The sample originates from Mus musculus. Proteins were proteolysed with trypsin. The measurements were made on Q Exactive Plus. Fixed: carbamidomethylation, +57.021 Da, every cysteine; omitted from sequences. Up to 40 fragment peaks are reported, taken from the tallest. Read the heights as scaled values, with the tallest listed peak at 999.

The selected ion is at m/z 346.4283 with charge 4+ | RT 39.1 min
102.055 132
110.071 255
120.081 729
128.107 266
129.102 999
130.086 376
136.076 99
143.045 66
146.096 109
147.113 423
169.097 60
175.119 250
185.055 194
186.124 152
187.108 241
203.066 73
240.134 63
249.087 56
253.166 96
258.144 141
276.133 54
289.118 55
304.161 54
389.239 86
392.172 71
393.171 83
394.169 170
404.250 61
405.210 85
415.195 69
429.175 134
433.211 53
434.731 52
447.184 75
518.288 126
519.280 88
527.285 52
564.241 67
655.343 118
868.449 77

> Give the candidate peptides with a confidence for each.
1. DDVGKNVHELEK 99%

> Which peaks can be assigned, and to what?
Imm-E (102.055), Imm-H (110.071), y(1)-18 (129.102), y(1)-17 (130.086), y(1) (147.113), a(2) (203.066), y(2)-18 (258.144), y(3) (389.239), b(8)^2 (433.211), y(7)^2 (434.731), y(4) (518.288), y(9)^2 (527.285), y(5) (655.343), y(7) (868.449)

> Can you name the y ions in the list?
y1, y3, y4, y5, y7 and y9.

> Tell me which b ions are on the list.
b8.

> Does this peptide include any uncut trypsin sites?
Yes, 1: after K5.

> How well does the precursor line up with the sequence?
The mass error is +0.2 ppm, as the calculated m/z is 346.4282.